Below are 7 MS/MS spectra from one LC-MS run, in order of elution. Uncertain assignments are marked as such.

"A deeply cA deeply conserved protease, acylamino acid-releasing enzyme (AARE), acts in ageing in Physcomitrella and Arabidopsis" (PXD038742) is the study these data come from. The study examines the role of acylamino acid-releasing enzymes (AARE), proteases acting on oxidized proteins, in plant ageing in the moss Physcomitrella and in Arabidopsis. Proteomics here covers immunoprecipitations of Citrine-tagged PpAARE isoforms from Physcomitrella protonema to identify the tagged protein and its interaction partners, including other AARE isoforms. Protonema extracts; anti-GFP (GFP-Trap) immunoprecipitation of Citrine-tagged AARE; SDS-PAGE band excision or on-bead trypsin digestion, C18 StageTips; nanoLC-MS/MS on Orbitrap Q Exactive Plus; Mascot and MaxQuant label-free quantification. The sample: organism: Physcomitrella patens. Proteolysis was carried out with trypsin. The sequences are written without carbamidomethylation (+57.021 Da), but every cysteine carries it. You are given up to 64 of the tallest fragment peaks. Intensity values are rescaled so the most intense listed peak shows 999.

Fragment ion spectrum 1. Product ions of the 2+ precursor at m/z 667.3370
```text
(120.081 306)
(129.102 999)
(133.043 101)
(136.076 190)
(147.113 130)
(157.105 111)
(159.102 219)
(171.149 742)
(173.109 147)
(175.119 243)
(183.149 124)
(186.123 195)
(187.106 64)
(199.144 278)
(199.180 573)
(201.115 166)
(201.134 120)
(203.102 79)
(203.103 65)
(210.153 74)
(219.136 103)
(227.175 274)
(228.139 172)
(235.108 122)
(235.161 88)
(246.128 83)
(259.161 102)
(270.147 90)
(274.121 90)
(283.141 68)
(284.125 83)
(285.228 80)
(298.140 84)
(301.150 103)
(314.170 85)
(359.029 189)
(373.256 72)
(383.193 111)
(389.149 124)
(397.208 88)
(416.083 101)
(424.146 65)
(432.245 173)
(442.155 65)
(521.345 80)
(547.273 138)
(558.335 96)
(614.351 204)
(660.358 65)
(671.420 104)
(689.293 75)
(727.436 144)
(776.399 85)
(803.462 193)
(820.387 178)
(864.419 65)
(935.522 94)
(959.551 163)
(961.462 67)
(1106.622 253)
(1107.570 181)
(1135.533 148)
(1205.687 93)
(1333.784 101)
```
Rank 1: VVDSICLDGKDL (confidence 0.95)
Molecular formula: C56H96N14O21S | Intensity explained: 20%
What each peak is:
```text
(120.081 306) ?
(129.102 999) ?
(133.043 101) imm(C(cam))
(136.076 190) ?
(147.113 130) ?
(157.105 111) ?
(159.102 219) ?
(171.149 742) a2
(173.109 147) ?
(175.119 243) ?
(183.149 124) ?
(186.123 195) ?
(187.106 64) ?
(199.144 278) b2
(199.180 573) ?
(201.115 166) ?
(201.134 120) ?
(203.102 79) ?
(203.103 65) ?
(210.153 74) ?
(219.136 103) ?
(227.175 274) ?
(228.139 172) ?
(235.108 122) ?
(235.161 88) ?
(246.128 83) ?
(259.161 102) ?
(270.147 90) ?
(274.121 90) ?
(283.141 68) ?
(284.125 83) ?
(285.228 80) ?
(298.140 84) ?
(301.150 103) ?
(314.170 85) b3
(359.029 189) ?
(373.256 72) ?
(383.193 111) b4-H2O
(389.149 124) ?
(397.208 88) ?
(416.083 101) ?
(424.146 65) ?
(432.245 173) y4
(442.155 65) ?
(521.345 80) ?
(547.273 138) y5
(558.335 96) ?
(614.351 204) ?
(660.358 65) y6
(671.420 104) ?
(689.293 75) ?
(727.436 144) ?
(776.399 85) ?
(803.462 193) ?
(820.387 178) y7
(864.419 65) ?
(935.522 94) ?
(959.551 163) ?
(961.462 67) ?
(1106.622 253) ?
(1107.570 181) ?
(1135.533 148) y10
(1205.687 93) ?
(1333.784 101) ?
```

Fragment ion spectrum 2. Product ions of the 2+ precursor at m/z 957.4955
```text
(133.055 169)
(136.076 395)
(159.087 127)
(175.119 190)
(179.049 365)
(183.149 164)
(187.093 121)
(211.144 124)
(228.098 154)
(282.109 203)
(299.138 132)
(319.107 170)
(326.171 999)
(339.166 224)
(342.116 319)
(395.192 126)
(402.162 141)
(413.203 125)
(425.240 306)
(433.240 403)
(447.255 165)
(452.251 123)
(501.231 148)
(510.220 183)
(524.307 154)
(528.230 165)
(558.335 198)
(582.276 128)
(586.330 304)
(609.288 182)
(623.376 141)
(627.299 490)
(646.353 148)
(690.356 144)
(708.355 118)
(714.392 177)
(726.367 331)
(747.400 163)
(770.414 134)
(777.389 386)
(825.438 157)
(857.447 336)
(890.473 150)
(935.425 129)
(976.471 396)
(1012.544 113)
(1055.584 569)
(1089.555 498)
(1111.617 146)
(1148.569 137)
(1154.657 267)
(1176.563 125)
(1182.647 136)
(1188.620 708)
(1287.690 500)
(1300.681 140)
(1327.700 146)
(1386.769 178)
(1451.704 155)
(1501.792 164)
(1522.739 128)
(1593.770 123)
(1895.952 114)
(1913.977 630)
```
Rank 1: DSPLDVVVINDTGGVKQAS (confidence 0.99)
Molecular formula: C81H136N22O31 | Intensity explained: 50%
What each peak is:
```text
(133.055 169) ?
(136.076 395) ?
(159.087 127) ?
(175.119 190) ?
(179.049 365) ?
(183.149 164) ?
(187.093 121) ?
(211.144 124) ?
(228.098 154) ?
(282.109 203) b3-H2O
(299.138 132) ?
(319.107 170) ?
(326.171 999) int(PLD)
(339.166 224) ?
(342.116 319) ?
(395.192 126) b4-H2O
(402.162 141) ?
(413.203 125) b4
(425.240 306) int(PLDV)
(433.240 403) y4
(447.255 165) ?
(452.251 123) ?
(501.231 148) ?
(510.220 183) b5-H2O
(524.307 154) int(PLDVV)
(528.230 165) b5
(558.335 198) ?
(582.276 128) ?
(586.330 304) ?
(609.288 182) b6-H2O
(623.376 141) int(PLDVVV)
(627.299 490) b6
(646.353 148) y7
(690.356 144) ?
(708.355 118) b7-H2O
(714.392 177) ?
(726.367 331) b7
(747.400 163) y8
(770.414 134) ?
(777.389 386) ?
(825.438 157) b8
(857.447 336) ?
(890.473 150) ?
(935.425 129) ?
(976.471 396) y10
(1012.544 113) ?
(1055.584 569) ?
(1089.555 498) y11
(1111.617 146) ?
(1148.569 137) ?
(1154.657 267) ?
(1176.563 125) ?
(1182.647 136) ?
(1188.620 708) y12
(1287.690 500) y13
(1300.681 140) ?
(1327.700 146) ?
(1386.769 178) y14
(1451.704 155) ?
(1501.792 164) y15
(1522.739 128) ?
(1593.770 123) ?
(1895.952 114) ?
(1913.977 630) precursor
```

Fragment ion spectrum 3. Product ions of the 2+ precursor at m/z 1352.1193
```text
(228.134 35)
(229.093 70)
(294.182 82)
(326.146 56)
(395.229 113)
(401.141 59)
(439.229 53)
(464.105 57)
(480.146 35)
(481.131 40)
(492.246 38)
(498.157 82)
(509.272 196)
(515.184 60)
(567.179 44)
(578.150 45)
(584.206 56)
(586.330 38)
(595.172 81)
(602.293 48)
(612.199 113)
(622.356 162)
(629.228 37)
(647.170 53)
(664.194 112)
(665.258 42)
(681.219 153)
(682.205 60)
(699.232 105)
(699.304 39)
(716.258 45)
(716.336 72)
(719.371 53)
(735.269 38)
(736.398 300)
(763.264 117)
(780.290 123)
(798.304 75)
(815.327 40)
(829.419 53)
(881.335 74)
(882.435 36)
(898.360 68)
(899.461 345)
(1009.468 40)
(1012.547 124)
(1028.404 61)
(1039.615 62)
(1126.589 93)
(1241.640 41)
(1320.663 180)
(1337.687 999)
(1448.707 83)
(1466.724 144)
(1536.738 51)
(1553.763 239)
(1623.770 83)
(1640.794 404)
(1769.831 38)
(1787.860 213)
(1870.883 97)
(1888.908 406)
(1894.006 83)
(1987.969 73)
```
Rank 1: N[Deamidated]GNNNNSVTFSSEPNNLYNLNTFK (confidence 0.75); alternatively NGN[Deamidated]NNNSVTFSSEPNNLYNLNTFK (confidence 0.15); alternatively NGNN[Deamidated]NNSVTFSSEPNNLYNLNTFK (confidence 0.10)
What each peak is, taking the likeliest candidate:
```text
(228.134 35) int(NL)
(229.093 70) int(NN)
(294.182 82) y2
(326.146 56) int(PNN)
(395.229 113) y3
(401.141 59) b4
(439.229 53) int(PNNL)
(464.105 57) ?
(480.146 35) ?
(481.131 40) ?
(492.246 38) y4-NH3
(498.157 82) b5-NH3
(509.272 196) y4
(515.184 60) b5
(567.179 44) ?
(578.150 45) ?
(584.206 56) ?
(586.330 38) ?
(595.172 81) ?
(602.293 48) int(PNNLY)
(612.199 113) b6-NH3
(622.356 162) y5
(629.228 37) b6
(647.170 53) ?
(664.194 112) ?
(665.258 42) ?
(681.219 153) ?
(682.205 60) ?
(699.232 105) b7-NH3
(699.304 39) ?
(716.258 45) b7
(716.336 72) int(PNNLYN)
(719.371 53) y6-NH3
(735.269 38) ?
(736.398 300) y6
(763.264 117) ?
(780.290 123) ?
(798.304 75) b8-NH3
(815.327 40) b8
(829.419 53) ?
(881.335 74) ?
(882.435 36) y7-NH3
(898.360 68) b9-H2O
(899.461 345) y7
(1009.468 40) ?
(1012.547 124) y8
(1028.404 61) ?
(1039.615 62) ?
(1126.589 93) y9
(1241.640 41) ?
(1320.663 180) y11-NH3
(1337.687 999) y11
(1448.707 83) y12-H2O
(1466.724 144) y12
(1536.738 51) y13-NH3
(1553.763 239) y13
(1623.770 83) y14-NH3
(1640.794 404) y14
(1769.831 38) ?
(1787.860 213) y15
(1870.883 97) y16-H2O
(1888.908 406) y16
(1894.006 83) ?
(1987.969 73) y17
```

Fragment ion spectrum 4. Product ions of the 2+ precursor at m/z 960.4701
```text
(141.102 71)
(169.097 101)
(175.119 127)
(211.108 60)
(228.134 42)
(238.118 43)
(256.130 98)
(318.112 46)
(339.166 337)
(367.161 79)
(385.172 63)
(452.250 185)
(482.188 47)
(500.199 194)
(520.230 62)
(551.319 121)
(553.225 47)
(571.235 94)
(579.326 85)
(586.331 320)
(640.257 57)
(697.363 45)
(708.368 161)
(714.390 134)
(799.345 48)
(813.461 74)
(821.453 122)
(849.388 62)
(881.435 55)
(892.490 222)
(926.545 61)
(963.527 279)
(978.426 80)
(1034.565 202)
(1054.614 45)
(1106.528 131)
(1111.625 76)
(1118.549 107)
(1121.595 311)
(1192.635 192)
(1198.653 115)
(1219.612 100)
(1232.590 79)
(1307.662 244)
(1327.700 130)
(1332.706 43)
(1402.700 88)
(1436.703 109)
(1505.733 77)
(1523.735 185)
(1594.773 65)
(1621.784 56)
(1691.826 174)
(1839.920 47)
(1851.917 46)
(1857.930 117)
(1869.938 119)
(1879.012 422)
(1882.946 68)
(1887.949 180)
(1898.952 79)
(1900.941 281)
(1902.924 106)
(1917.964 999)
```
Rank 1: QGISSDIIKELTDCNAR (confidence 0.90)
Molecular formula: C78H134N24O30S | Intensity explained: 9%
What each peak is:
```text
(141.102 71) ?
(169.097 101) ?
(175.119 127) y1
(211.108 60) ?
(228.134 42) ?
(238.118 43) ?
(256.130 98) ?
(318.112 46) ?
(339.166 337) ?
(367.161 79) ?
(385.172 63) ?
(452.250 185) ?
(482.188 47) ?
(500.199 194) ?
(520.230 62) y4
(551.319 121) ?
(553.225 47) ?
(571.235 94) b6-NH3
(579.326 85) ?
(586.331 320) ?
(640.257 57) ?
(697.363 45) ?
(708.368 161) ?
(714.390 134) ?
(799.345 48) ?
(813.461 74) ?
(821.453 122) ?
(849.388 62) y7
(881.435 55) ?
(892.490 222) ?
(926.545 61) ?
(963.527 279) ?
(978.426 80) y8
(1034.565 202) ?
(1054.614 45) ?
(1106.528 131) y9
(1111.625 76) ?
(1118.549 107) ?
(1121.595 311) ?
(1192.635 192) ?
(1198.653 115) ?
(1219.612 100) y10
(1232.590 79) ?
(1307.662 244) ?
(1327.700 130) ?
(1332.706 43) y11
(1402.700 88) ?
(1436.703 109) ?
(1505.733 77) ?
(1523.735 185) ?
(1594.773 65) ?
(1621.784 56) y14
(1691.826 174) ?
(1839.920 47) ?
(1851.917 46) ?
(1857.930 117) ?
(1869.938 119) ?
(1879.012 422) ?
(1882.946 68) ?
(1887.949 180) ?
(1898.952 79) ?
(1900.941 281) ?
(1902.924 106) ?
(1917.964 999) ?
```

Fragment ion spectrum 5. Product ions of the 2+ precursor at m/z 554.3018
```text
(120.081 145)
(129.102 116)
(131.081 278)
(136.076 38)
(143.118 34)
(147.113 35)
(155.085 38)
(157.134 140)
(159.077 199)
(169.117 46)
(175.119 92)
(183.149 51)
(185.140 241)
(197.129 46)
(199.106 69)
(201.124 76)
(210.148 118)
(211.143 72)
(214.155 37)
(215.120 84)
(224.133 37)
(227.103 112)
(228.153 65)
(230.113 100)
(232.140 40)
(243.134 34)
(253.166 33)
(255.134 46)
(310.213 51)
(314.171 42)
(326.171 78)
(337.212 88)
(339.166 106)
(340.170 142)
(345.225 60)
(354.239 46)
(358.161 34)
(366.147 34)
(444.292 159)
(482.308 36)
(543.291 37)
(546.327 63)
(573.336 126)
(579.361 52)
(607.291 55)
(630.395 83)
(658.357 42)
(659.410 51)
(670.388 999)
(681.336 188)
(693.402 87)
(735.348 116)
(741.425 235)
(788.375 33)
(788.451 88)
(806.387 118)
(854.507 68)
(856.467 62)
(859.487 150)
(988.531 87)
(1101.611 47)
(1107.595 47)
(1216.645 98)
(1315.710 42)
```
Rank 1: PGPYGGPPIPR (confidence 0.85)
Molecular formula: C52H78N14O13 | Intensity explained: 7%
What each peak is:
```text
(120.081 145) ?
(129.102 116) ?
(131.081 278) ?
(136.076 38) imm(Y)
(143.118 34) ?
(147.113 35) ?
(155.085 38) ?
(157.134 140) ?
(159.077 199) ?
(169.117 46) ?
(175.119 92) y1
(183.149 51) ?
(185.140 241) ?
(197.129 46) ?
(199.106 69) ?
(201.124 76) ?
(210.148 118) ?
(211.143 72) ?
(214.155 37) ?
(215.120 84) ?
(224.133 37) ?
(227.103 112) ?
(228.153 65) ?
(230.113 100) ?
(232.140 40) ?
(243.134 34) ?
(253.166 33) ?
(255.134 46) ?
(310.213 51) ?
(314.171 42) ?
(326.171 78) ?
(337.212 88) ?
(339.166 106) ?
(340.170 142) ?
(345.225 60) ?
(354.239 46) ?
(358.161 34) ?
(366.147 34) ?
(444.292 159) ?
(482.308 36) y4
(543.291 37) ?
(546.327 63) ?
(573.336 126) ?
(579.361 52) y5
(607.291 55) ?
(630.395 83) ?
(658.357 42) ?
(659.410 51) ?
(670.388 999) ?
(681.336 188) ?
(693.402 87) y7
(735.348 116) ?
(741.425 235) ?
(788.375 33) ?
(788.451 88) ?
(806.387 118) ?
(854.507 68) ?
(856.467 62) y8
(859.487 150) ?
(988.531 87) ?
(1101.611 47) ?
(1107.595 47) precursor
(1216.645 98) ?
(1315.710 42) ?
```

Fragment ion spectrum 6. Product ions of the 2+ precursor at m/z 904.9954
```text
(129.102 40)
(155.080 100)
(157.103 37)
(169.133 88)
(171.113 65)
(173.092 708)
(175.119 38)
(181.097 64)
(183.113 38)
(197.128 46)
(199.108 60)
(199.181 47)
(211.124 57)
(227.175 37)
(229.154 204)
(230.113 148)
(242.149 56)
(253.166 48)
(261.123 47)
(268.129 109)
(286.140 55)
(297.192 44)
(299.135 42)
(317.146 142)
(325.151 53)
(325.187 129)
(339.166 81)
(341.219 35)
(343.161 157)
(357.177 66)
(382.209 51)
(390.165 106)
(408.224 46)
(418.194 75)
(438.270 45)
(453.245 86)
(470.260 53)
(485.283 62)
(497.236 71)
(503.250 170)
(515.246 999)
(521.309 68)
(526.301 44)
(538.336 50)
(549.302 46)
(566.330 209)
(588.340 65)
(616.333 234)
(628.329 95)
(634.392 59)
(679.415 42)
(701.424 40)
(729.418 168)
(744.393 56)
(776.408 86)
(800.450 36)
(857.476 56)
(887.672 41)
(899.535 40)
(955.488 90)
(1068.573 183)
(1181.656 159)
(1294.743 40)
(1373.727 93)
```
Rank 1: AGPVQLPYELLIPTSGPG (confidence 0.99)
Molecular formula: C84H133N19O25 | Intensity explained: 77%
What each peak is:
```text
(129.102 40) ?
(155.080 100) y2-H2O
(157.103 37) ?
(169.133 88) int(PV-CO)
(171.113 65) int(PT-CO)
(173.092 708) y2
(175.119 38) ?
(181.097 64) int(PT-H2O)
(183.113 38) ?
(197.128 46) int(PV)
(199.108 60) int(PT)
(199.181 47) int(LL-CO)
(211.124 57) ?
(227.175 37) int(LL)
(229.154 204) ?
(230.113 148) y3
(242.149 56) int(QL)
(253.166 48) ?
(261.123 47) int(PY)
(268.129 109) int(PTS-H2O)
(286.140 55) int(PTS)
(297.192 44) a4
(299.135 42) y4-H2O
(317.146 142) y4
(325.151 53) ?
(325.187 129) b4
(339.166 81) ?
(341.219 35) int(VQL)
(343.161 157) int(PTSG)
(357.177 66) ?
(382.209 51) int(GPVQ)
(390.165 106) int(PYE)
(408.224 46) ?
(418.194 75) y5
(438.270 45) int(PVQL)
(453.245 86) b5
(470.260 53) ?
(485.283 62) ?
(497.236 71) y6-H2O
(503.250 170) int(LPYE)
(515.246 999) y6
(521.309 68) ?
(526.301 44) ?
(538.336 50) a6
(549.302 46) b6-NH3
(566.330 209) b6
(588.340 65) ?
(616.333 234) int(PYELL)
(628.329 95) y7
(634.392 59) ?
(679.415 42) ?
(701.424 40) ?
(729.418 168) int(PYELLI)
(744.393 56) ?
(776.408 86) ?
(800.450 36) ?
(857.476 56) ?
(887.672 41) ?
(899.535 40) ?
(955.488 90) b9
(1068.573 183) b10
(1181.656 159) b11
(1294.743 40) b12
(1373.727 93) ?
```

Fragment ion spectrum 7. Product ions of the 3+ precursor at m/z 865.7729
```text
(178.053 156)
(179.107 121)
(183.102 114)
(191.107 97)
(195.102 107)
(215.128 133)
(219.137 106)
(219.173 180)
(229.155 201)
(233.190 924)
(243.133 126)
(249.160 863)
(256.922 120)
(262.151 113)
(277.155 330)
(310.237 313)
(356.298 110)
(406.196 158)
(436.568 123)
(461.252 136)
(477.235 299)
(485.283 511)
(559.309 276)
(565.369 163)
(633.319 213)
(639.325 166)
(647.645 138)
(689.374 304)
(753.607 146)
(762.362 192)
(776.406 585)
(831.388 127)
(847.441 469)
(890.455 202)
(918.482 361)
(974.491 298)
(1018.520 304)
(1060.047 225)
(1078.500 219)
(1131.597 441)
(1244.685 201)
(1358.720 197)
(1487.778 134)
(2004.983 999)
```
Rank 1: YIEAIGPESFENLIQKELEESR selected as M+1 (confidence 0.99)
Molecular formula: C115H180N28O40 | Intensity explained: 43%
What each peak is:
```text
(178.053 156) ?
(179.107 121) ?
(183.102 114) ?
(191.107 97) ?
(195.102 107) ?
(215.128 133) ?
(219.137 106) ?
(219.173 180) ?
(229.155 201) ?
(233.190 924) ?
(243.133 126) int(IE)
(249.160 863) a2
(256.922 120) ?
(262.151 113) y2
(277.155 330) b2
(310.237 313) ?
(356.298 110) ?
(406.196 158) b3
(436.568 123) ?
(461.252 136) ?
(477.235 299) b4
(485.283 511) ?
(559.309 276) ?
(565.369 163) ?
(633.319 213) y5
(639.325 166) ?
(647.645 138) ?
(689.374 304) ?
(753.607 146) ?
(762.362 192) y6
(776.406 585) ?
(831.388 127) ?
(847.441 469) ?
(890.455 202) y7
(918.482 361) ?
(974.491 298) y16²⁺
(1018.520 304) y8
(1060.047 225) ?
(1078.500 219) ?
(1131.597 441) y9
(1244.685 201) y10
(1358.720 197) y11
(1487.778 134) y12
(2004.983 999) y17
```